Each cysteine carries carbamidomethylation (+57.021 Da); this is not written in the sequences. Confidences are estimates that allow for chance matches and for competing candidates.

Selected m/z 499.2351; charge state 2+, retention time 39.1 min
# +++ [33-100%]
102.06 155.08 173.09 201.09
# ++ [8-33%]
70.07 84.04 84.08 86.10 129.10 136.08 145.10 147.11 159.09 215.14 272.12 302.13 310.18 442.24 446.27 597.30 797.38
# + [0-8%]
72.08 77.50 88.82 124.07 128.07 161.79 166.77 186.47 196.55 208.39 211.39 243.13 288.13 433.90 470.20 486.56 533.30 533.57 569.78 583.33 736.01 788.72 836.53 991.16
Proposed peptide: AEAETWYK
ID confidence: 0.98
Also possible: none
Mods: none
Elemental formula: C46H64N10O15
Error: +0.4 ppm
Bond coverage: 5 of 7
Stretches of unproven order: A1-E2, T5-W6
Annotation: 147.11 (y1) | 310.18 (y2) | 597.30 (y4) | 797.38 (y6) | 201.09 (b2) | 272.12 (b3) | 129.10 (y1-H2O) | 173.09 (a2) | 288.13 (int(TW)) | 302.13 (int(AET)) | 84.04 (E-H2O immonium) | 84.08 (K-NH3 immonium) | 102.06 (E immonium) | 136.08 (Y immonium) | 159.09 (W immonium)

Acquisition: The sample was taken from Sparus aurata. Sample details: material: liver; trial: hypoxia; time: 48 h. Digestion enzyme: trypsin. Mass spectrometer used: Q Exactive.